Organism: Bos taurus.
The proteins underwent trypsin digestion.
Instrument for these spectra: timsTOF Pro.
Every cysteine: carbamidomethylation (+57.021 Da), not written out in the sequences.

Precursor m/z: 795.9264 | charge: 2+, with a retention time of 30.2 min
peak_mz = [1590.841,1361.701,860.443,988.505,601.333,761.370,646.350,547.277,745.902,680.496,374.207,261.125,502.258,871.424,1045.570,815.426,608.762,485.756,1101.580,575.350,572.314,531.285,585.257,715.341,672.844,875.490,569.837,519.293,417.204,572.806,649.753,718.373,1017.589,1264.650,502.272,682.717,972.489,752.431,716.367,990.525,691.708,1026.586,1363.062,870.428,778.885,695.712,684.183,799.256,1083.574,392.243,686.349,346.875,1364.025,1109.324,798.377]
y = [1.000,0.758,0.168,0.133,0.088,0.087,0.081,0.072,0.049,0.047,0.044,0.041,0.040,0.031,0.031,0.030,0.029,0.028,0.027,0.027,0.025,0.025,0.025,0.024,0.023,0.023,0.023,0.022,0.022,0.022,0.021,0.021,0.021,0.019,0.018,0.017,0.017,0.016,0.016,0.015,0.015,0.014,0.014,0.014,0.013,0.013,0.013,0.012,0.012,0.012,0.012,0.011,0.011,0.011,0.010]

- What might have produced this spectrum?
  #1 TKPYIQVDVGGGQTK, near certain

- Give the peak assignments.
  261.125 → internal PY
374.207 → internal PYI
485.756 → y10-H2O++
547.277 → y6
601.333 → internal PYIQV
646.350 → y7
672.844 → y13-NH3++
761.370 → y8
860.443 → y9
988.505 → y10
1083.574 → b10-H2O
1101.580 → b10
1264.650 → y12
1361.701 → y13
1590.841 → precursor

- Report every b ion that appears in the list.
  b10.

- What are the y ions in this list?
  y6, y7, y8, y9, y10, y12 and y13.

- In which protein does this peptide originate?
  Endoplasmic reticulum chaperone BiP (HSPA5, Q0VCX2), residues 125 to 139.